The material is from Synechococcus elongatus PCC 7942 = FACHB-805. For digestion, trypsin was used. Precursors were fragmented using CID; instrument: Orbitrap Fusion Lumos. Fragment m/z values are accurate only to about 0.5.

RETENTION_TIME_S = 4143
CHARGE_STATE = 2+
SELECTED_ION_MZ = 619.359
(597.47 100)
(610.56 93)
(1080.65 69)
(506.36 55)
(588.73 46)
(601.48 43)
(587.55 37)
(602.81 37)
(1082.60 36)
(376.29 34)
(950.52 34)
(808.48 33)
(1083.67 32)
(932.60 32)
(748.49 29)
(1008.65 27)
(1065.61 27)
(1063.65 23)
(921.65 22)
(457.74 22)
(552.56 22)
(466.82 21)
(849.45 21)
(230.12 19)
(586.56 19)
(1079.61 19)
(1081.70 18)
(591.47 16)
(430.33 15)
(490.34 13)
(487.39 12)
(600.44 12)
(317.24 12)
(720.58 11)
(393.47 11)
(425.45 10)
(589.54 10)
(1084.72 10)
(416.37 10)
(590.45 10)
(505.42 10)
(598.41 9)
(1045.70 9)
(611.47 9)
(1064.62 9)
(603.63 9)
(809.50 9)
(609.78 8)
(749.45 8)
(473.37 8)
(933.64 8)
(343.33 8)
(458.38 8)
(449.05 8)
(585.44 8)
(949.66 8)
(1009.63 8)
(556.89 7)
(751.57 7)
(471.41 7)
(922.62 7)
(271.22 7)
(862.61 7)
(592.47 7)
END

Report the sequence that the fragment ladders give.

The neutral mass is 1236.703 Da for the 2+ precursor at m/z 619.359.

y series (read from the C-terminus; start 19.018, water plus a proton):
y? 490.34: +471.32 = a gap (could be K(+229.16) + N, in either order)
y? 751.57: +261.23 = a gap (could be C(+57.02) + T, or F + N, or M(+15.99) + N, in either order)
y? 808.48: +56.91 = G
y? 921.65: +113.17 = L/I
Remaining mass between the last y ion and MH+: 316.06 = S with the terminal +229.16

Take a proton (1.007) as the start and read the b series from the N-terminus:
b1 317.24: +316.23 = S with the terminal +229.16
b2 430.33: +113.09 = L/I
b3 487.39: +57.06 = G
b4 601.48: +114.09 = N
b5 748.49: +147.01 = F
b6 849.45: +100.96 = T
b7 950.52: +101.07 = T
b8 1063.65: +113.13 = L/I
Subtracting water and the last b ion from MH+: 156.05 = R

[TMT6plex]-SLGNFTTIR, calculated mass 1236.703 Da, is the peptide that was matched. Caveat: nothing in these steps tells L from I.

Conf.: confident
Assigned peaks: 610.56 = parent-H2O++, 601.48 = b4, 376.29 = y6++, 950.52 = b7, 808.48 = y7, 932.60 = b7-H2O, 748.49 = b5, 1063.65 = b8, 921.65 = y8, 849.45 = b6, 430.33 = b2, 490.34 = y4, 487.39 = b3, 317.24 = b1, 1045.70 = b8-H2O, 1064.62 = b8 isotope, 809.50 = y7 isotope, 749.45 = b5 isotope, 473.37 = y4-NH3, 751.57 = y6, 271.22 = y2-NH3